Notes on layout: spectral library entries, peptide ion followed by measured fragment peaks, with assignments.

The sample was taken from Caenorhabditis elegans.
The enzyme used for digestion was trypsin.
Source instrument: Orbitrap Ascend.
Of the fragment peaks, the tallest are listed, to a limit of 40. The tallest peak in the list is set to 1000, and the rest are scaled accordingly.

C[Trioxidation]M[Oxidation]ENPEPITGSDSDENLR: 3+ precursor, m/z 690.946
pic 120.568 / 139
pic 175.119 / 132 <y1>
pic 183.149 / 240
pic 197.128 / 124
pic 214.155 / 291
pic 227.102 / 177 <int. PE>
pic 299.037 / 241 <b2>
pic 409.171 / 145
pic 428.079 / 206 <b3>
pic 480.209 / 241
pic 497.100 / 201
pic 498.220 / 156
pic 514.127 / 104 <a4>
pic 524.111 / 181 <b4-H2O>
pic 531.288 / 152 <y4>
pic 538.237 / 122 <y10-H2O++>
pic 542.122 / 326 <b4>
pic 547.241 / 208 <y10++>
pic 579.291 / 155
pic 643.306 / 150 <y12-H2O++>
pic 646.316 / 177 <y5>
pic 649.838 / 270
pic 652.310 / 493 <y12++>
pic 666.323 / 238
pic 681.838 / 1000
pic 733.347 / 372 <y6>
pic 753.355 / 700
pic 756.352 / 137 <y14-H2O++>
pic 765.357 / 349 <y14++>
pic 802.444 / 118
pic 848.371 / 269 <y7>
pic 866.441 / 407
pic 935.404 / 217 <y8>
pic 937.478 / 137
pic 992.427 / 471 <y9>
pic 1024.510 / 124
pic 1075.531 / 125
pic 1093.474 / 517 <y10>
pic 1139.536 / 457
pic 1303.612 / 177 <y12>
P(correct): 0.90

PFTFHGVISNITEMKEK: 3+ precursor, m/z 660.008
pic 110.071 / 37 <immonium H>
pic 142.123 / 163
pic 152.107 / 38
pic 187.144 / 380
pic 215.139 / 242
pic 217.133 / 71 <a2>
pic 245.128 / 42 <b2>
pic 315.655 / 39 <b5++>
pic 321.159 / 147
pic 344.166 / 88 <b6++>
pic 346.176 / 39 <b3>
pic 379.703 / 71
pic 393.700 / 89 <b7++>
pic 450.201 / 47
pic 450.242 / 37 <b8++>
pic 550.779 / 36 <b10++>
pic 551.247 / 184
pic 582.957 / 63
pic 588.631 / 467
pic 630.303 / 73 <b5>
pic 636.324 / 64
pic 654.340 / 43
pic 664.333 / 63 <y5>
pic 687.324 / 51 <b6>
pic 760.383 / 106
pic 778.374 / 74
pic 786.392 / 114 <b7>
pic 833.916 / 110
pic 846.945 / 43
pic 865.408 / 206
pic 873.437 / 48
pic 873.938 / 71
pic 882.442 / 1000
pic 899.477 / 66 <b8>
pic 932.967 / 72
pic 978.492 / 167
pic 1077.557 / 37
pic 1100.552 / 60 <b10>
pic 1134.582 / 167
pic 1271.641 / 81
P(correct): 0.99